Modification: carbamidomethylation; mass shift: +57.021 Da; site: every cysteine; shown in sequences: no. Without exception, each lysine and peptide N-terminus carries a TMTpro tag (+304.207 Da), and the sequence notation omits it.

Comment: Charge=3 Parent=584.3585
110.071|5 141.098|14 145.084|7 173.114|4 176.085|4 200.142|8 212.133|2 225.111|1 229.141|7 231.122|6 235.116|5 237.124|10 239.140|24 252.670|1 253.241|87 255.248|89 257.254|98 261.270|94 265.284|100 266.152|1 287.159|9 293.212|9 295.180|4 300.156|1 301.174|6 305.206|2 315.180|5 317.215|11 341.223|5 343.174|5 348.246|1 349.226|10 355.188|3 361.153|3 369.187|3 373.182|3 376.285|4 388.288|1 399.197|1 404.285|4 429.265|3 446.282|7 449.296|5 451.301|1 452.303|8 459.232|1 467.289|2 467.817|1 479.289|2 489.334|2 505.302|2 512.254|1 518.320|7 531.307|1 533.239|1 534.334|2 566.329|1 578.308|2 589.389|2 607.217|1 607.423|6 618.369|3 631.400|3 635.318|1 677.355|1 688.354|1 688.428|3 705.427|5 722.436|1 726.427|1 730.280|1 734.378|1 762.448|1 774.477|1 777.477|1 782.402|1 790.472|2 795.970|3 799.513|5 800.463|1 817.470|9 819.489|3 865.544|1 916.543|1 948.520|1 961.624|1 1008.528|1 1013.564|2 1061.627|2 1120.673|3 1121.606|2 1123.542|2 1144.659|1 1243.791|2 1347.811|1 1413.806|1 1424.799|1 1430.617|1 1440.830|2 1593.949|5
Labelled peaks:
376.285	a1
404.285	b1
518.320	b2
607.423	y2
631.400	b3
688.428	b4
705.427	y3-NH3
722.436	y3
800.463	b5-NH3
817.470	b5
916.543	b6
1120.673	y7
1144.659	b8
1347.811	y9
Best match: VNIGEVLDKR [0.90]
Formula: C65[13C]14H137N17[15N]4O22
Calculated mass: 1750.0598 Da
Cleavages seen: 8 of 9
Neutral mass: 1750.054 Da
Order not shown by the fragments: K9-R10

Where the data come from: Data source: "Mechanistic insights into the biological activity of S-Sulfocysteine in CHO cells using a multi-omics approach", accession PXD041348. The sample derives from Cricetulus griseus. The sample: run type: fraction series; strain: CHO-K1 GS; material: cells; extract: tryptic peptides, high pH reversed-phase fraction; fraction: fraction 3. Proteins were digested with trypsin. Data acquired on timsTOF Pro.